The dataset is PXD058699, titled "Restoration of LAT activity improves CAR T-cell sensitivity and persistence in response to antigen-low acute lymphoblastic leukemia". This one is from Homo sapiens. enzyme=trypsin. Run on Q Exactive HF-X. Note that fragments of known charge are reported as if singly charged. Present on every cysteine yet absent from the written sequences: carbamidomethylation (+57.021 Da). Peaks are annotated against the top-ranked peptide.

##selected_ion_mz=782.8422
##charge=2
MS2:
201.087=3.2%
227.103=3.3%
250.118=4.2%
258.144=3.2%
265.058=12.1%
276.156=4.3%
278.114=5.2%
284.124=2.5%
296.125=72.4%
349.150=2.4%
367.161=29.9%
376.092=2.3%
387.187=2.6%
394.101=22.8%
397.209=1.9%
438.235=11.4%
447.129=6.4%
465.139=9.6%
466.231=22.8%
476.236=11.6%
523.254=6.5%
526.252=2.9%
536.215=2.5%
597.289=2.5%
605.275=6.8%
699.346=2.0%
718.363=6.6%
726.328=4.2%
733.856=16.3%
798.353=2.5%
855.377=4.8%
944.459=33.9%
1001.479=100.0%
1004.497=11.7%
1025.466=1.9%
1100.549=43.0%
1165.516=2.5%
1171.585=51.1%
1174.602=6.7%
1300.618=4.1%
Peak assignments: 276.156 is y2+; 476.236 is y4+; 605.275 is y5+; 718.363 is y6+; 944.459 is y8+; 1001.479 is y9+; 1100.549 is y10+; 1171.585 is y11+; 1300.618 is y12+; 699.346 is y13++; 265.058 is b2+; 394.101 is b3+; 465.139 is b4+; 258.144 is y2-H2O+; 387.187 is y3-H2O+; 296.125 is b3-H3PO4+; 376.092 is b3-H2O+; 367.161 is b4-H3PO4+; 447.129 is b4-H2O+; 466.231 is b5-H3PO4+; 523.254 is b6-H3PO4+; 733.856 is prec-H3PO4++; 201.087 is int(EA); 227.103 is int(PE); 284.124 is int(GPE); 397.209 is int(PEAV)
Best hit: S(+79.97)PEAVGPELEAEEK
Reliability: secure, 99%
Chemical formula: C63H102N15O29P; Calculated monoisotopic mass: 1563.6705 Da; Precursor error: -0.4 ppm; Explained intensity: 88%; Bond coverage: 10 of 13; Observed mass: 1563.670 Da